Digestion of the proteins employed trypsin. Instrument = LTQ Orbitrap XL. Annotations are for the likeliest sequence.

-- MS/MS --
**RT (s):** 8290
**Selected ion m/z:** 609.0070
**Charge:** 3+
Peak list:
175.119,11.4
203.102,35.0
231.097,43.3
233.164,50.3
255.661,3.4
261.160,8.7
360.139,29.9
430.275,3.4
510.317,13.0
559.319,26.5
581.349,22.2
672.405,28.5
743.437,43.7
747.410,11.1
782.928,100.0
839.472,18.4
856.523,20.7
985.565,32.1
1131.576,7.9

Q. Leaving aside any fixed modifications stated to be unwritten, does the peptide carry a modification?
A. None to report.

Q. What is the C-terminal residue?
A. Arginine, symbol R.

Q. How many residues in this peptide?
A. The peptide has 16 residues.

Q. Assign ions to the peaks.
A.
175.119: y1
510.317: y4
255.661: y4++
581.349: y5
747.410: y13++
782.928: y14++
839.472: y15++
261.160: b2
559.319: b5
1131.576: b10
233.164: a2
203.102: internal ET-CO
231.097: internal ET

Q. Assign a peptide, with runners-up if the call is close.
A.
- FLANIRETDAIAHVVR [99%]

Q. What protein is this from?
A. Ribosome-binding ATPase YchF (ychF, Q88PX9), residues 90 to 105.

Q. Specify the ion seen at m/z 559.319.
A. The peak at m/z 559.319 is assigned to b5, which represents the first 5 residues (FLANI), charge 1+.

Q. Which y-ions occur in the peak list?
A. y1, y4, y5, y13, y14 and y15.